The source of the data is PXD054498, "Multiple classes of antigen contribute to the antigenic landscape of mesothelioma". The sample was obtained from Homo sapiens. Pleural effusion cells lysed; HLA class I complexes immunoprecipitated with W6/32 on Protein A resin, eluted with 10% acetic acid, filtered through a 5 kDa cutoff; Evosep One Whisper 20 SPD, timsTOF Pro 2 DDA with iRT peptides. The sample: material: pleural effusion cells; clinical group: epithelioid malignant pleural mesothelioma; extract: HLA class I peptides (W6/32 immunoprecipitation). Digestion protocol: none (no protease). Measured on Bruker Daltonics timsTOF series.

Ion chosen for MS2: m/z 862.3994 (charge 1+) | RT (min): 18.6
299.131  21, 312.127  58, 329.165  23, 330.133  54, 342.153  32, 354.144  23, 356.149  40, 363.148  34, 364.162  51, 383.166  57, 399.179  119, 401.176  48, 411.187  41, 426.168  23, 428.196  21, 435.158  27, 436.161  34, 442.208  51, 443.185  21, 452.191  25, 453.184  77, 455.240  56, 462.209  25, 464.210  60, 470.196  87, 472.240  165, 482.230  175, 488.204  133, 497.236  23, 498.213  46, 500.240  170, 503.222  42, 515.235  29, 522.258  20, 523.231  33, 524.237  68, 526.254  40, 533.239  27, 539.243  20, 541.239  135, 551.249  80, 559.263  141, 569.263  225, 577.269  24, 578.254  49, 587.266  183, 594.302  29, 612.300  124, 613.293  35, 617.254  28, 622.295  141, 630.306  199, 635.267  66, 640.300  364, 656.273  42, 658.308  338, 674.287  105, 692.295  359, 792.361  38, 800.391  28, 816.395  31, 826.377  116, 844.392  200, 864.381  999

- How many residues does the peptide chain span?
  10 residues in total.

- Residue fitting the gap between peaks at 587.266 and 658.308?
  The separation is 71.042, consistent with alanine (A) at residue mass 71.037.

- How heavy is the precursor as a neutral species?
  861.392 Da, where the mass equals 1 times (m/z − 1.00728).

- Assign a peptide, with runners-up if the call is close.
  AVGGGGTSAW - 0.99

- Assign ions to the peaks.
  464.210 -> y4 | 472.240 -> a7 | 482.230 -> b7-H2O | 500.240 -> b7 | 503.222 -> y5-H2O | 569.263 -> b8-H2O | 578.254 -> y6 | 587.266 -> b8 | 617.254 -> y7-H2O | 630.306 -> a9 | 635.267 -> y7 | 640.300 -> b9-H2O | 658.308 -> b9 | 674.287 -> y8-H2O | 692.295 -> y8 | 844.392 -> precursor-H2O

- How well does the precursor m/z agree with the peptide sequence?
  The m/z should be 862.4054 in theory, so the error is -6.9 ppm.

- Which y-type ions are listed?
  y4, y6, y7 and y8.

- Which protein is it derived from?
  Zinc finger CCCH-type antiviral protein 1-like (ZC3HAV1L, Q96H79), residues 71 to 80.